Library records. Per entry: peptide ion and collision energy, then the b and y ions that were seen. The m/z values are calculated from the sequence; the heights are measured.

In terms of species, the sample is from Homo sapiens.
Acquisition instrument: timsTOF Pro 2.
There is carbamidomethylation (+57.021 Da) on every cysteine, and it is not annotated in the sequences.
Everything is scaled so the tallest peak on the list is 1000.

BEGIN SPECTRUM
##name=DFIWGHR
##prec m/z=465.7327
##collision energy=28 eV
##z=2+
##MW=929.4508
# Product m/z|rel_int|label
263.1026|228|b2
369.1993|285|y3
376.1867|306|b3
555.2786|1000|y4
562.2660|355|b4
619.2875|287|b5
668.3627|645|y5
815.4311|387|y6
END SPECTRUM

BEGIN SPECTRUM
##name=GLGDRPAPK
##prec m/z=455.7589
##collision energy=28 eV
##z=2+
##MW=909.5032
# Product m/z|rel_int|label
244.1656|1000|y2
412.2554|531|y4
568.3566|469|y5
667.3522|522|b7
683.3835|415|y6
740.4050|397|y7
END SPECTRUM

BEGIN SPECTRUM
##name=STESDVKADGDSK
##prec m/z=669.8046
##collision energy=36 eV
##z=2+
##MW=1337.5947
# Product m/z|rel_int|label
406.1932|1000|y4
520.1885|562|b5
592.2573|269|y6
720.3522|328|y7
819.4207|642|y8
1021.4796|498|y10
1105.4644|622|b11
END SPECTRUM

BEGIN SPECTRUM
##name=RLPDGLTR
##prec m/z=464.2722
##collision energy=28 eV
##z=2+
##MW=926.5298
# Product m/z|rel_int|label
446.2722|965|y4
482.2722|1000|b4
539.2936|535|b5
652.3777|994|b6
658.3519|465|y6
753.4254|512|b7
771.4359|418|y7
END SPECTRUM

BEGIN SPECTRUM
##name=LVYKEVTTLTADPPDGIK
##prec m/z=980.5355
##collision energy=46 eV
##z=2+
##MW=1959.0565
# Product m/z|rel_int|label
626.3508|1000|y6
913.4625|421|y9
1228.6420|489|y12
1327.7103|646|y13
1334.7202|556|b12
END SPECTRUM

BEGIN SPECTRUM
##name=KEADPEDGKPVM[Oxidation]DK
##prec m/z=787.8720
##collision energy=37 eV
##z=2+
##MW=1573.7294
# Product m/z|rel_int|label
444.2089|651|b4
605.2963|1000|y5
785.3312|349|b7
790.4128|226|y7
1131.5350|400|y10
END SPECTRUM

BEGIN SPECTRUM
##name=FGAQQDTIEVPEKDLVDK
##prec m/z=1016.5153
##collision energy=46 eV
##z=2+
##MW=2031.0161
# Product m/z|rel_int|label
589.3192|637|y5
861.4101|809|b8
943.5095|420|y8
990.4527|1000|b9
1089.5211|376|b10
1385.7522|548|y12
END SPECTRUM

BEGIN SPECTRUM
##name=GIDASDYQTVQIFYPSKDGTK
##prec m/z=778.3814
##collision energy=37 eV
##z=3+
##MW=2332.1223
# Product m/z|rel_int|label
286.1397|756|b3
357.1768|587|b4
444.2089|428|b5
559.2358|413|b6
578.3058|955|y10++
642.3351|875|y11++
691.8694|880|y12++
732.3887|453|y7
742.3932|1000|y13++
806.4225|368|y14++
887.9542|702|y15++
895.4520|423|y8
945.4677|677|y16++
988.9836|612|y17++
1024.5022|492|y18++
1042.5204|448|y9
1043.4918|403|b19++
1082.0156|592|y19++
1155.6045|333|y10
1178.5325|303|b11
1291.6165|413|b12
1382.7314|368|y12
END SPECTRUM

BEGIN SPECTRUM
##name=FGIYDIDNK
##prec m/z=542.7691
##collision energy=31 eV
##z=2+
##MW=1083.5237
# Product m/z|rel_int|label
205.0972|751|b2
261.1557|450|y2
376.1827|502|y3
489.2667|296|y4
604.2937|841|y5
767.3570|1000|y6
824.3825|397|b7
880.4411|519|y7
937.4625|778|y8
END SPECTRUM

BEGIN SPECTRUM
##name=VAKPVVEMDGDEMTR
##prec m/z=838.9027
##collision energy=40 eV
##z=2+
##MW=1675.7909
# Product m/z|rel_int|label
299.2078|406|b3
495.3289|679|b5
536.2497|481|y4
594.3973|1000|b6
708.2981|420|y6
723.4399|316|b7
823.3251|363|y7
854.4804|637|b8
969.5074|547|b9
1083.4081|698|y9
1182.4766|47|y10
1378.5978|481|y12
END SPECTRUM